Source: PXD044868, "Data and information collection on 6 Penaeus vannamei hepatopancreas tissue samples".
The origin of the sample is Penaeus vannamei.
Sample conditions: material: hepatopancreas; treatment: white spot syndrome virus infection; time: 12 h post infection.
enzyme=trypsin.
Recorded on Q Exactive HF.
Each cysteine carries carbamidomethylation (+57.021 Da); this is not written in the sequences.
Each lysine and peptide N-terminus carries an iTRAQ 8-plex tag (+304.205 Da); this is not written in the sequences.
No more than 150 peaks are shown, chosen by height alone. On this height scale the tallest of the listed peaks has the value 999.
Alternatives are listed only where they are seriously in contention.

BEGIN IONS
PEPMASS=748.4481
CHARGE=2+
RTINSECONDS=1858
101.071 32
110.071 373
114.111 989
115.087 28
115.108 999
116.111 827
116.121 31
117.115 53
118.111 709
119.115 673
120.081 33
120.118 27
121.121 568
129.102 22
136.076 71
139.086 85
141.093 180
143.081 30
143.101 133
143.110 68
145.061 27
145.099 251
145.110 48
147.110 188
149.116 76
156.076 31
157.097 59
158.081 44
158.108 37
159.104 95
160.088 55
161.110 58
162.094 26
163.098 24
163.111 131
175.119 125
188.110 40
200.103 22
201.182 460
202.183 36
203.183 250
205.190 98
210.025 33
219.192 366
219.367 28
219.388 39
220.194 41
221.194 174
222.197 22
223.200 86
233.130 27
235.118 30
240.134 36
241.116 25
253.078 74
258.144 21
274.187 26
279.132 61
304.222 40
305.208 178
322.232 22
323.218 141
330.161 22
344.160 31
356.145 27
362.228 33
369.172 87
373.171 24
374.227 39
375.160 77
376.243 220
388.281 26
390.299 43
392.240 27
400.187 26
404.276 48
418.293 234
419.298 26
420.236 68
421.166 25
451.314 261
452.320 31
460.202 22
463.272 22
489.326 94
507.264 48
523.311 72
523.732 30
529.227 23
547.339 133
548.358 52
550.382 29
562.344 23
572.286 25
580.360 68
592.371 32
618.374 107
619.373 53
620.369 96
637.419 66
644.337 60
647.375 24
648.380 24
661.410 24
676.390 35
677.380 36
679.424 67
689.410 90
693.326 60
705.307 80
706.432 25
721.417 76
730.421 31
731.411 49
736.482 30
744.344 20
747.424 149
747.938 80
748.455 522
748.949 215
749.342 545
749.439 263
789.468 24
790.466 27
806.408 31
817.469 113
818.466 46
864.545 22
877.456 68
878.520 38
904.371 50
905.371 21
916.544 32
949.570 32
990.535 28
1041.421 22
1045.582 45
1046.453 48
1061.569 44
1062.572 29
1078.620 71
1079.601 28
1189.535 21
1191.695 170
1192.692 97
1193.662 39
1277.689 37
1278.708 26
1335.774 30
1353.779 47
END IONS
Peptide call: LEAAQVEK (99%)
Modified residues: only the fixed ones; Formula: C52[13C]14H114N16[15N]2O20; Calculated monoisotopic mass: 1494.8867 Da; Intensity explained: 41%; Bond coverage: 7 of 7; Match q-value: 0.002; Protein's organism: Penaeus vannamei; Peptide ends: one end was not made by the enzyme; Stretches of unproven order: none
Peak identities:
101.07 imm Q
114.11 reporter ion
115.11 reporter ion
116.11 reporter ion
116.12 reporter ion
117.12 reporter ion
118.11 reporter ion
119.12 reporter ion
120.12 reporter ion
121.12 reporter ion
390.30 a1
418.29 b1
419.30 b1 M+1
451.31 y1
452.32 y1 M+1
547.34 b2
562.34 y2-H2O
580.36 y2
618.37 b3
619.37 b3 M+1
661.41 y3-H2O
679.42 y3
689.41 b4
789.47 y4-H2O
790.47 y4-NH3
817.47 b5
818.47 b5 M+1
878.52 y5
916.54 b6
949.57 y6
1045.58 b7
1061.57 y7-NH3
1062.57 y7-NH3 M+1